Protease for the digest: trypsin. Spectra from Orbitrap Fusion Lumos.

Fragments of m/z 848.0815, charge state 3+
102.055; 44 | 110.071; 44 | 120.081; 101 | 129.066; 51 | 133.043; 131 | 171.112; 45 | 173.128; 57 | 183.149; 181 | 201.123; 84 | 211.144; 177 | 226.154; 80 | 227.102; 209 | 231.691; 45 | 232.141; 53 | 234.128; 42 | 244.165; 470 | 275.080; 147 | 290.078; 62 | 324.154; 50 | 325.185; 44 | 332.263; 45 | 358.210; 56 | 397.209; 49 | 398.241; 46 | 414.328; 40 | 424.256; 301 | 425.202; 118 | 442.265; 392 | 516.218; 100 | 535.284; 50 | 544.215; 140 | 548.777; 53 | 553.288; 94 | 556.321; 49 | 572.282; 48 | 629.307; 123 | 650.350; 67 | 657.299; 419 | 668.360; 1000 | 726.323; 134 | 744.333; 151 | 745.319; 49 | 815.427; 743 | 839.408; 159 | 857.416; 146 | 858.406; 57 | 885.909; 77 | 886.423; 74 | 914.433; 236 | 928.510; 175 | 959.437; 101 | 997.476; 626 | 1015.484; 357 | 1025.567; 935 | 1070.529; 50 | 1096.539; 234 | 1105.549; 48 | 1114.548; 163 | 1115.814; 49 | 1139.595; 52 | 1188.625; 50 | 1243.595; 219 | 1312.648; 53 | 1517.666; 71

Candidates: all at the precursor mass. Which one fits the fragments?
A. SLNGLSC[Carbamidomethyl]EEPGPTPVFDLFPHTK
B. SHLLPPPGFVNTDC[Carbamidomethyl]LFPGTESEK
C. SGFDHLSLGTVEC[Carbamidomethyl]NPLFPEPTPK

Answer: C

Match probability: 0.99
What each peak is: 244.165 [y2], 442.265 [y4], 668.360 [y6], 815.427 [y7], 928.510 [y8], 1025.567 [y9], 1139.595 [y10], 544.215 [b5], 657.299 [b6], 744.333 [b7], 857.416 [b8], 914.433 [b9], 1015.484 [b10], 1114.548 [b11], 1243.595 [b12], 1517.666 [b14], 226.154 [y2-H2O], 424.256 [y4-H2O], 650.350 [y6-H2O], 726.323 [b7-H2O], 839.408 [b8-H2O], 997.476 [b10-H2O], 1096.539 [b11-H2O], 548.777 [b11-H2O^2], 516.218 [a5], 629.307 [a6], 171.112 [LG internal], 173.128 [LS-CO internal], 183.149 [PL-CO internal], 201.123 [LS internal], 211.144 [PL internal], 227.102 [PE internal], 275.080 [C[Carbamidomethyl]N internal], 290.078 [EC[Carbamidomethyl] internal], 324.154 [PEP internal], 325.185 [NPL internal], 358.210 [PLF internal], 425.202 [PEPT internal], 102.055 [immonium E], 110.071 [immonium H], 120.081 [immonium F], 133.043 [immonium C(cam)]